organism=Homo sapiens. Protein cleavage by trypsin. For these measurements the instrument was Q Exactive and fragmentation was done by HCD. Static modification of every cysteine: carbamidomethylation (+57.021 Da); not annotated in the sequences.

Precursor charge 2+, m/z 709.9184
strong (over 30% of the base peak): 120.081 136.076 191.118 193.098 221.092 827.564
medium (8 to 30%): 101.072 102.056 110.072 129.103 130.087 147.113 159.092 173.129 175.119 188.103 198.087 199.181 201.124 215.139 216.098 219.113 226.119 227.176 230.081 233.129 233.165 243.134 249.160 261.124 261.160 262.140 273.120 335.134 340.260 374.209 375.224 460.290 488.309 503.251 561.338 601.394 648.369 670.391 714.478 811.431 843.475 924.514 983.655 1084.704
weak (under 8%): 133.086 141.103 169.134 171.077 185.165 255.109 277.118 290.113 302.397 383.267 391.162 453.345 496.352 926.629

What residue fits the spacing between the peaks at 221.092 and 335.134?
Gap: 114.042 | Match: asparagine (N) | Residue mass: 114.043

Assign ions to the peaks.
[(147.113, "y1"), (262.140, "y2"), (375.224, "y3"), (488.309, "y4"), (601.394, "y5"), (714.478, "y6"), (827.564, "y7"), (926.629, "y8"), (983.655, "y9"), (1084.704, "y10"), (221.092, "b2"), (335.134, "b3"), (129.103, "y1-H2O"), (130.087, "y1-NH3"), (193.098, "a2"), (255.109, "int(NTG-H2O)"), (273.120, "int(NTG)"), (340.260, "int(ILL)"), (383.267, "int(GVIL)"), (453.345, "int(ILLL)"), (136.076, "immonium Y")]

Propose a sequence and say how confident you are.
GYNTGVILLLLDK 99%

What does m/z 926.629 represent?
At m/z 926.629 the ion is y8, which denotes the last 8 residues (VILLLLDK), charge 1+.

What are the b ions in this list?
b2 and b3.